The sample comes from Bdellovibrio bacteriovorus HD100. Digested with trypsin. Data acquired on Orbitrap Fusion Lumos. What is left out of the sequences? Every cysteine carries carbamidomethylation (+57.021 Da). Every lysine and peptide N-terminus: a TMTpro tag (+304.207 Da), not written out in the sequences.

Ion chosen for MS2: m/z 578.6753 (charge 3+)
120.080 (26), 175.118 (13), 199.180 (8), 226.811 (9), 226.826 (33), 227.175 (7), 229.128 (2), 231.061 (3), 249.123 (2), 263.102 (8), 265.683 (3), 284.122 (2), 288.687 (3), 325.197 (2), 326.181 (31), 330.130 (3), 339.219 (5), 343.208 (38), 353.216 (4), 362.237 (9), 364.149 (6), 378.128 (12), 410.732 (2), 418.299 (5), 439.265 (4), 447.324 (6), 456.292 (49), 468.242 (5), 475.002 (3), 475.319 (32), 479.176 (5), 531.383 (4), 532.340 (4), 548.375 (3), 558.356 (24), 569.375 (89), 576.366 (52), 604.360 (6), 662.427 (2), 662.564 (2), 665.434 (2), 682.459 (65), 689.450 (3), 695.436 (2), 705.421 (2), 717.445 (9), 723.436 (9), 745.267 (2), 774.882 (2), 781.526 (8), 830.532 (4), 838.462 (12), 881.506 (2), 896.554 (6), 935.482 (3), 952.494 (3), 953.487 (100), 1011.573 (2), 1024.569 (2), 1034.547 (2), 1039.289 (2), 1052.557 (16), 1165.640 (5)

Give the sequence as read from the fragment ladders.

From precursor m/z 578.6753 and charge 3+, the neutral mass comes to 1733.004 Da.

y series, reading in from the C-terminus, initial value water plus a proton (19.018):
y1 175.118: +156.100 = R
y3 343.208: +168.090 = tentatively A + P, order unknown
y4 456.292: +113.084 = L/I
y5 569.375: +113.083 = L/I
y6 682.459: +113.084 = L/I
y7 781.526: +99.067 = V
y8 896.554: +115.028 = D
y9 1011.573: +115.019 = D
Gap from the last y ion to MH+: 722.44 = an unresolved gap

The b ions, taken from the N-terminus, build up from a proton (1.007):
b1 362.237: +361.230 = G with the terminal +304.21
b2 475.319: +113.082 = L/I
b3 576.366: +101.047 = T
b4 723.436: +147.070 = F
b5 838.462: +115.026 = D
b6 953.487: +115.025 = D
b7 1052.557: +99.070 = V
b8 1165.640: +113.083 = L/I

From these steps alone: GLTFDDVLLL(168.090 Da)R. L stands for leucine or isoleucine, which have the same mass.

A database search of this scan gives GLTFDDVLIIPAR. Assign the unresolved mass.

PA accounts for the 168.090 gap (calc. 168.090).
Whole peptide: calculated 1733.005 Da, measured 1733.004.

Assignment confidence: 99%
Interpreted peaks:
- b(6), 953.487
- y(5), 569.375
- y(6), 682.459
- b(3), 576.366
- y(4), 456.292
- y(3), 343.208
- b(2), 475.319
- y(3)-NH3, 326.181
- immonium F, 120.080
- b(3)-H2O, 558.356
- b(7), 1052.557
- y(1), 175.118
- int. FDD, 378.128
- b(5), 838.462
- b(1), 362.237
- b(4), 723.436
- y(7), 781.526
- int. LI-CO, 199.180
- int. FD, 263.102
- int. LI, 227.175
- y(8), 896.554
- a(2), 447.324
- int. TFD, 364.149
- int. TFDD, 479.176
- b(8), 1165.640
- y(4)-NH3, 439.265
- a(3), 548.375
- int. DD, 231.061
- int. DDV, 330.130
- b(6)-H2O, 935.482
- int. TF, 249.123
- y(2)-NH3, 229.128
- y(9), 1011.573
- b(7)-H2O, 1034.547
- y(3)-H2O, 325.197
- a(4), 695.436
- b(4)-H2O, 705.421
- y(6)-NH3, 665.434